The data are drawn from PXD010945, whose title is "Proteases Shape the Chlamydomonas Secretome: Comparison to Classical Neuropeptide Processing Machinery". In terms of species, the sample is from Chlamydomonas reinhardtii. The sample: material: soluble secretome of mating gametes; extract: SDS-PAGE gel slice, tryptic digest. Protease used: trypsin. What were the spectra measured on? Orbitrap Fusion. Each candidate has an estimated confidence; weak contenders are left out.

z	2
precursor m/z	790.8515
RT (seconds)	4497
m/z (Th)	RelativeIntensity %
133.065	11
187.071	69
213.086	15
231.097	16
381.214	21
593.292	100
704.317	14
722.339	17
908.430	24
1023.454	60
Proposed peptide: EEGEIDSVEPDFSK (90%)
Modified residues: none | Formula: C67H101N15O29 | Error: -0.3 ppm | Cleavages seen: 5 of 13 | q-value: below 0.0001 | Protein match: eIF-4F 25 kDa subunit (CHLRE_03g199900v5, A8IXR5) | Residues: 6-19 | Precursor neutral mass: 1579.688 Da
Ion assignments: 381.214: y3 | 593.292: y5 | 722.339: y6 | 908.430: y8 | 1023.454: y9 | 704.317: y6-H2O | 231.097: a2 | 187.071: internal EG | 213.086: internal PD